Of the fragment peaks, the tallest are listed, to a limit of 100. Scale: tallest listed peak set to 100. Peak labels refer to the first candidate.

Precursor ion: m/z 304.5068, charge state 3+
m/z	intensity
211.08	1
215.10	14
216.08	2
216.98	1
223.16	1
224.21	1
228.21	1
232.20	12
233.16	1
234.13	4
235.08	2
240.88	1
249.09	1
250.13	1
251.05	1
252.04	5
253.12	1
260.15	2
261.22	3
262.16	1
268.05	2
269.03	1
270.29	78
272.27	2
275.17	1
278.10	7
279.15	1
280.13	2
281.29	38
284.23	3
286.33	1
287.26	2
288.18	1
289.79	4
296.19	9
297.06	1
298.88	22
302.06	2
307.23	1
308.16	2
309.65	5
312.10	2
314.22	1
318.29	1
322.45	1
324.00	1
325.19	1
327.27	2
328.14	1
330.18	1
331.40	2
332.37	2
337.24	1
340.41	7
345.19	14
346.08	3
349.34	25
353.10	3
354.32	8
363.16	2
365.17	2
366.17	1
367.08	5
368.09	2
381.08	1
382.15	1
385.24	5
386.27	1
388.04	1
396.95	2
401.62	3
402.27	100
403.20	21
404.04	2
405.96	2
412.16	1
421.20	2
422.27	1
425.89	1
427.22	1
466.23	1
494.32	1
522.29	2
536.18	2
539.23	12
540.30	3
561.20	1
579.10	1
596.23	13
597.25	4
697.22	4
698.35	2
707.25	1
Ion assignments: 232.20 -> y2; 345.19 -> y3; 402.27 -> y4; 539.23 -> y5; 270.29 -> y5 2+; 596.23 -> y6; 697.22 -> y7; 349.34 -> y7 2+; 215.10 -> b2; 284.23 -> b6 2+; 403.20 -> y4 M+1; 540.30 -> y5 M+1; 597.25 -> y6 M+1; 698.35 -> y7 M+1
Putative peptide: TLTGHGIGR
Probability: 99%
Molecular formula: C38H66N14O12; Calculated monoisotopic mass: 910.4985 Da; Error: +0.1 ppm; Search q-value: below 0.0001; Species: Bacillus subtilis; Precursor neutral mass: 910.499 Da

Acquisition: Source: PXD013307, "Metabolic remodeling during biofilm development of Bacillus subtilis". Derived from Bacillus subtilis subsp. subtilis NCIB 3610 = ATCC 6051 = DSM 10. The protease here was trypsin. Acquired with HCD fragmentation. Expect fragment mass errors of up to 0.5 m/z.